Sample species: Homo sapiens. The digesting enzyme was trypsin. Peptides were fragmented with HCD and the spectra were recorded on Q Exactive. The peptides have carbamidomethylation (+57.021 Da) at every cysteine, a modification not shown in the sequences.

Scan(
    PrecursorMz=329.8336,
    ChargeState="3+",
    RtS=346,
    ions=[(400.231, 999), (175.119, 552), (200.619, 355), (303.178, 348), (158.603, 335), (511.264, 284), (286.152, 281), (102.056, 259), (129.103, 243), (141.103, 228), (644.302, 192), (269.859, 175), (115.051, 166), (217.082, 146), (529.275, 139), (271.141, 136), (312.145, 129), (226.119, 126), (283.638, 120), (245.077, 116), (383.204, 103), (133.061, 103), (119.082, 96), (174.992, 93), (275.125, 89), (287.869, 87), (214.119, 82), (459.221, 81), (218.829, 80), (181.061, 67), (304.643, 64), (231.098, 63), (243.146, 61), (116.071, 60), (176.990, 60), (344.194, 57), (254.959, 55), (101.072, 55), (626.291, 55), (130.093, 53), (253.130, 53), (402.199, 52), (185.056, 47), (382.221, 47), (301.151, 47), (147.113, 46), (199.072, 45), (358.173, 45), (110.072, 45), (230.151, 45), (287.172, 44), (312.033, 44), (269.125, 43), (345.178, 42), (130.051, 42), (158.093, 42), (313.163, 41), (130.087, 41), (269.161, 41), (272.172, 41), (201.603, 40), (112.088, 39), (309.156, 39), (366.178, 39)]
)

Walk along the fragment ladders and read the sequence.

Converting the precursor at m/z 329.8336 (3+) to neutral mass gives 986.479 Da.

Start at 19.018 (water plus a proton) and follow the y series from the C-terminus:
y1 175.119: +156.101 = R
y2 303.178: +128.059 = Q
y3 400.231: +97.053 = P
y4 529.275: +129.044 = E
y5 644.302: +115.027 = D
Beyond the last y ion, up to the whole peptide (MH+): 343.18 = an unread stretch

b series (read from the N-terminus; start 1.007, a proton):
b 344.194: +343.187 = an unread stretch
b 459.221: +115.027 = D

That gives (343.187 Da)DEPQR; these steps do not settle the rest.

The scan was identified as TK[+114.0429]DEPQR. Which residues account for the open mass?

Gap 343.187 -> TK[+114.0429] (343.186)
Total: 986.478 Da calculated, 986.479 Da from the precursor.

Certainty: high, 99%
Annotated peaks: 101.072 [imm(Q)], 102.056 [imm(E)], 112.088 [imm(R-NH3)], 158.093 [y1-NH3], 175.119 [y1], 200.619 [y3++], 217.082 [int(DE-CO)], 226.119 [int(PQ)], 245.077 [int(DE)], 286.152 [y2-NH3], 303.178 [y2], 344.194 [b2], 358.173 [int(K[+114.0429]D)], 382.221 [y3-H2O], 383.204 [y3-NH3], 400.231 [y3], 459.221 [b3], 511.264 [y4-H2O], 529.275 [y4], 626.291 [y5-H2O], 644.302 [y5]